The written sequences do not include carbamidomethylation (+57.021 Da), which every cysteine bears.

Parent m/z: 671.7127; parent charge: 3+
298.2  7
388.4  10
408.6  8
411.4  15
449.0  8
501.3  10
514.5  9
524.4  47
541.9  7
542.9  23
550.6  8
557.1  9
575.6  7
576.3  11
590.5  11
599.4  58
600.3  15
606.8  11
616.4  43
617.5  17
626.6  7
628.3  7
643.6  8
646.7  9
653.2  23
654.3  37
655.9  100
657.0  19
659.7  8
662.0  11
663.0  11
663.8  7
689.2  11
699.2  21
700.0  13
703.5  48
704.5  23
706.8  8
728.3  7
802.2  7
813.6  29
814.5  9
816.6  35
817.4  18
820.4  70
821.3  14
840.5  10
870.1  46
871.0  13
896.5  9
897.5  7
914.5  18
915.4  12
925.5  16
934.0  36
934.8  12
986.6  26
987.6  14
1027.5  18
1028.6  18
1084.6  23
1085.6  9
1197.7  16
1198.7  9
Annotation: y3 +LQK at 388.4, y4 +I at 501.3, y5 +D at 616.4, y6 +S at 703.5, y7 +I at 816.6, y9 +GL at 986.6, y10++ +I at 550.6, y12++ +SV at 643.6, b7 at 728.3, b9 +SV at 914.5, b10 +I at 1027.5, b10++ at 514.5, b11 +G at 1084.6, b11++ at 542.9, b12 +L at 1197.7, b12++ at 599.4, b13++ +I at 655.9, b16++ +SDI at 813.6, b17++ +L at 870.1, b18++ +Q at 934.0, b9-H2O at 896.5, b9-H2O++ at 449.0, b12-H2O++ at 590.5, y5 M+1 at 617.5, y6 M+1 at 704.5, y7 M+1 at 817.4, b9 M+1 at 915.4, y9 M+1 at 987.6, b11 M+1 at 1085.6, b12 M+1 at 1198.7
Call: LAEQQGTSVIGLISDILQK, 99%
Modifications: none
Calculated mass: 2012.1154 Da
Mass error: +0.4 ppm
Bond coverage: 11 of 18
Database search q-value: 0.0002
Organism: Ceratopteris richardii

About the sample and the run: The sample is from Ceratopteris richardii. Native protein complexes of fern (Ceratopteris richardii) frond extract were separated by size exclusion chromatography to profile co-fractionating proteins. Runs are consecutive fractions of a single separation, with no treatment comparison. Sample details: run type: fraction series; material: frond extract; extract: native extract, size exclusion chromatography. The protease used was trypsin. Spectra were acquired on Orbitrap Fusion. MS2 resolution: low (0.5 m/z tolerance).